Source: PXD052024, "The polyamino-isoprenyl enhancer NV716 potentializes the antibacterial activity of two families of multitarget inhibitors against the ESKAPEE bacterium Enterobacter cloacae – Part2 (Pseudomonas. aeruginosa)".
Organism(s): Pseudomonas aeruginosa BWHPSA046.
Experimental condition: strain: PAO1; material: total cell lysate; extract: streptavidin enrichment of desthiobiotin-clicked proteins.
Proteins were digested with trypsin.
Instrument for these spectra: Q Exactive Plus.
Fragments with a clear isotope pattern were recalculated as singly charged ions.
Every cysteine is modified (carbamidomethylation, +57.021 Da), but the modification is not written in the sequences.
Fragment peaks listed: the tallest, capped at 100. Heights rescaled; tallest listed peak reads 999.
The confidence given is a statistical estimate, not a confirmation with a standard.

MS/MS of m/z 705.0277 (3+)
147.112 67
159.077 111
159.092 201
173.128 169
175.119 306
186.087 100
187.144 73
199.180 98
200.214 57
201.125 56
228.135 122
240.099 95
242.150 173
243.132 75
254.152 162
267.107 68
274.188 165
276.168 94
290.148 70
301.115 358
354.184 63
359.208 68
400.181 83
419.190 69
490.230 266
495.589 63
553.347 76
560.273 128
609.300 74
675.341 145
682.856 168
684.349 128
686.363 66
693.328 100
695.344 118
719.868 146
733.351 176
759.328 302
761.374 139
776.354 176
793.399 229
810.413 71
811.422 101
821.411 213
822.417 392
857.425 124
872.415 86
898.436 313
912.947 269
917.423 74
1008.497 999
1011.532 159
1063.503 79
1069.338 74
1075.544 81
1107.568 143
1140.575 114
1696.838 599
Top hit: ASLQQFANLELHEQTEVR 50%; or ASLQQFANIELHEQTEVR 50%
Leucine and isoleucine cannot be told apart here.
Labelled peaks under the best match: 175.119 [y1] | 274.188 [y2] | 761.374 [y6] | 898.436 [y7] | 1011.532 [y8] | 1140.575 [y9] | 684.349 [y11++] | 719.868 [y12++] | 793.399 [y13++] | 857.425 [y14++] | 159.077 [b2] | 675.341 [b6] | 1696.838 [y14-NH3] | 912.947 [y15-NH3++] | 254.152 [b3-H2O]